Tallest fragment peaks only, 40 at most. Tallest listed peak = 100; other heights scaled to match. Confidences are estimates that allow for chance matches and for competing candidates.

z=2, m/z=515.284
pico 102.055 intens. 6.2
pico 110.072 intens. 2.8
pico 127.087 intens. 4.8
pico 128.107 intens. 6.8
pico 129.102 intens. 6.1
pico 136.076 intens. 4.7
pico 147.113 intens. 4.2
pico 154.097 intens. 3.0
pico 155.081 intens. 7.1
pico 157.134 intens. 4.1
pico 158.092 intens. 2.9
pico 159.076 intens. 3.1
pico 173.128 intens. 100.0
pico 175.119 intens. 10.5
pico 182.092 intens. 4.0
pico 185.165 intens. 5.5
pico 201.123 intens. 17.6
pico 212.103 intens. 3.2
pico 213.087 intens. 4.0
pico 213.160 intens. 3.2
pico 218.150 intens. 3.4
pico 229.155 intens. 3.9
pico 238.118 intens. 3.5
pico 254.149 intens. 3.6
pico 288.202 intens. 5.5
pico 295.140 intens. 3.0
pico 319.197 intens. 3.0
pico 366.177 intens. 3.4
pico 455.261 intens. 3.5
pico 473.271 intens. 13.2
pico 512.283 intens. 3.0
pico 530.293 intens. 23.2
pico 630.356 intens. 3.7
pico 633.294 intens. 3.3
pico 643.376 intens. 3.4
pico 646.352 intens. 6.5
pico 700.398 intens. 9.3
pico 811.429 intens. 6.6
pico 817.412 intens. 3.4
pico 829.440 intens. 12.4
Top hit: SIEGIGPGTAK
Assignment confidence: confident
Modified residues: none; Monoisotopic mass: 1028.5502 Da; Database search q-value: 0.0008; Protein: Oxalate decarboxylase (Synpcc7942_2388, Q31KK1); Position in protein: 144-154; Taxon: Synechococcus elongatus; Order not shown by the fragments: S1-I2, P7-G8
Interpreted peaks:
173.128,a2
530.293,y6
201.123,b2
473.271,y5
829.440,y9
700.398,y8
155.081,int(GP)
811.429,y9-H2O
102.055,imm(E)
129.102,y1-H2O
127.087,int(GP-CO)
147.113,y1
455.261,y5-H2O
218.150,y2
643.376,y7
212.103,int(GPG)
159.076,int(GT)
319.197,y3
512.283,y6-H2O

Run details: Species of origin: Synechococcus elongatus PCC 7942 = FACHB-805. Sample details: strain: PCC 7942; material: isolated thylakoid membranes; genotype: wild type; medium: BG11; treatment: growth light (40 µmol photons m-2 s-1); time: 14 days. Cleavage enzyme: trypsin. Instrument: Q Exactive.